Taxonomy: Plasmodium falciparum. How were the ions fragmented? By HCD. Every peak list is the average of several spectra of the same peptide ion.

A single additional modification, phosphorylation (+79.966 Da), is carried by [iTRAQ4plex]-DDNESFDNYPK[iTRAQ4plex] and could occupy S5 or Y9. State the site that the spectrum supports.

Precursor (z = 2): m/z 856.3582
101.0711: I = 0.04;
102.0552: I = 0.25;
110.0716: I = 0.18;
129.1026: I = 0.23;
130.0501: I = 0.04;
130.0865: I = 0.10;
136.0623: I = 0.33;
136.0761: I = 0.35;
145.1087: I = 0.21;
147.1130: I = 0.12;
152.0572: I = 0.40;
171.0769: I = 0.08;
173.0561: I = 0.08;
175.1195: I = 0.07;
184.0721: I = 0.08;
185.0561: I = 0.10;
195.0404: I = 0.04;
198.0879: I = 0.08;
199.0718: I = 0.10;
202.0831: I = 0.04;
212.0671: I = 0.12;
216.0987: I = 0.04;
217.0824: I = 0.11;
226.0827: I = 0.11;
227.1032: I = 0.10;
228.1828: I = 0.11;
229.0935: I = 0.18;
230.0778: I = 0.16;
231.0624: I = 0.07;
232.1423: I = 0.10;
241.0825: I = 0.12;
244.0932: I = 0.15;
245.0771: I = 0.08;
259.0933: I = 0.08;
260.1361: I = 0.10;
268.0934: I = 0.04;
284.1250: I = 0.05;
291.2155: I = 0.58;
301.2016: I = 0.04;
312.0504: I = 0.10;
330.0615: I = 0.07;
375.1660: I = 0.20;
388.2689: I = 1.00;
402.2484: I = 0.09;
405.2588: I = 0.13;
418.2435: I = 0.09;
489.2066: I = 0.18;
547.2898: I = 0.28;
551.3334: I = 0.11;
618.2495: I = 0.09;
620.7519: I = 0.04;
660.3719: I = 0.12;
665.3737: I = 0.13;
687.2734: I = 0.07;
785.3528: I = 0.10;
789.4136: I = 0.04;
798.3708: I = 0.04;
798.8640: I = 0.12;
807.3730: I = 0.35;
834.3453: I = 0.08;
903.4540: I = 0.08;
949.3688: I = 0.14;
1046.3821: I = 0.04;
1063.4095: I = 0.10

It is on S5, making the peptide [iTRAQ4plex]-DDNES[Phospho]FDNYPK[iTRAQ4plex]. Take y3 at 551.3334 and y4 at 665.3737: this evidence fits S5 and not Y9.

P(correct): 0.99
What each peak is:
102.06,imm E
136.08,imm Y
145.11,tag ion
232.14,a1
260.14,b1
291.22,y1
375.17,b2
388.27,y2
489.21,b3
551.33,y3
618.25,b4
665.37,y4
687.27,b5-H3PO4
807.37,parent-H3PO4²⁺
834.35,b6-H3PO4
949.37,b7-H3PO4
1063.41,b8-H3PO4